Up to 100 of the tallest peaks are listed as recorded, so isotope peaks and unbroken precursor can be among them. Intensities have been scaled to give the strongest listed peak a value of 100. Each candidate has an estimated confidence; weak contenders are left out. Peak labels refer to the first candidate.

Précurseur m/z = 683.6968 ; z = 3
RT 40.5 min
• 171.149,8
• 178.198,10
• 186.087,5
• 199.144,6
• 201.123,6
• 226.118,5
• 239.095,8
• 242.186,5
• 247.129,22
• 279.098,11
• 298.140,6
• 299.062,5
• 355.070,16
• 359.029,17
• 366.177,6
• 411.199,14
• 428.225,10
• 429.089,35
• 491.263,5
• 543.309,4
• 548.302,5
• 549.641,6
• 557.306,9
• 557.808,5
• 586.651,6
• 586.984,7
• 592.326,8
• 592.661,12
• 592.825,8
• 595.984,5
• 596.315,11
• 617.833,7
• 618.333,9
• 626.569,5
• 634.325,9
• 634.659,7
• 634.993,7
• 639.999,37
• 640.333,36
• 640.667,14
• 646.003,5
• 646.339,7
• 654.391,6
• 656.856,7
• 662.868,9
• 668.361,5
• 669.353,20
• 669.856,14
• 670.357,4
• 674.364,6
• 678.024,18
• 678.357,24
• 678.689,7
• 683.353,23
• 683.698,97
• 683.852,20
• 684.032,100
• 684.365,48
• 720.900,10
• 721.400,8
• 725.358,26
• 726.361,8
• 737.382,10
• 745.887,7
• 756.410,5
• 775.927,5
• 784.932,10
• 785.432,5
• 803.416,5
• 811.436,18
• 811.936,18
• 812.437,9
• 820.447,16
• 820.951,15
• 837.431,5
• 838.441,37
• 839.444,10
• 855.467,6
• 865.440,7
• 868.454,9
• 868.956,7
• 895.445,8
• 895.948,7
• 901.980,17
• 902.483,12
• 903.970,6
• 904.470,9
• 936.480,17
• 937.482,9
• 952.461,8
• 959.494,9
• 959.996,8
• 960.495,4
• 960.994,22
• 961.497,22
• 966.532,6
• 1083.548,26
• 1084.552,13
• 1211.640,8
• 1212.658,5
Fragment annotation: 186.087: int(NA), 226.118: b_2-NH3, 242.186: int(LK), 247.129: y_2, 279.098: int(YD), 298.140: int(PAE), 411.199: b_4-NH3, 428.225: b_4, 491.263: int(KQAY), 548.302: b_10-H2O++, 557.306: b_10++, 557.808: b_10++ iso1, 596.315: b_6, 656.856: b_12++, 662.868: y_11++, 678.024: prec-NH3+++, 678.357: prec-NH3+++ iso1, 678.689: prec-NH3+++ iso2, 683.698: prec+++, 684.032: prec+++ iso1, 684.365: prec+++ iso2, 720.900: b_13++, 721.400: b_13++ iso1, 725.358: b_7, 726.361: b_7 iso1, 737.382: y_6, 775.927: b_14-H2O++, 784.932: b_14++, 785.432: b_14++ iso1, 811.436: y_14++, 811.936: y_14++ iso1, 812.437: y_14++ iso2, 820.447: b_15++, 820.951: b_15++ iso1, 838.441: b_8, 839.444: b_8 iso1, 865.440: y_7, 868.454: y_15++, 868.956: y_15++ iso1, 901.980: b_16++, 902.483: b_16++ iso1, 903.970: y_16++, 904.470: y_16++ iso1, 936.480: y_8, 937.482: y_8 iso1, 959.494: b_17++, 959.996: b_17++ iso1, 960.495: b_17++ iso2, 960.994: y_17++, 961.497: y_17++ iso1, 966.532: b_9, 1083.548: y_9, 1084.552: y_9 iso1, 1211.640: y_10
Proposed peptide: KNANPAELKFAQKQAYDL
Estimated confidence: 0.99
Modified residues: none; Chemical formula: C92H145N25O28; Calculated mass: 2048.0691 Da; Precursor mass error: -0.3 ppm; Explained intensity: 64%; Neutral mass: 2048.069 Da; Residues the ladder does not order: P5-A6

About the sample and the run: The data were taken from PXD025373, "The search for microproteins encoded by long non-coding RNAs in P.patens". The sample analysed here came from Physcomitrium patens. Recorded for this sample: material: gametophore; extract: endogenous peptides. The analysis was done without digesting the sample with a protease. MS2 spectra: HCD, acquired on Q Exactive HF.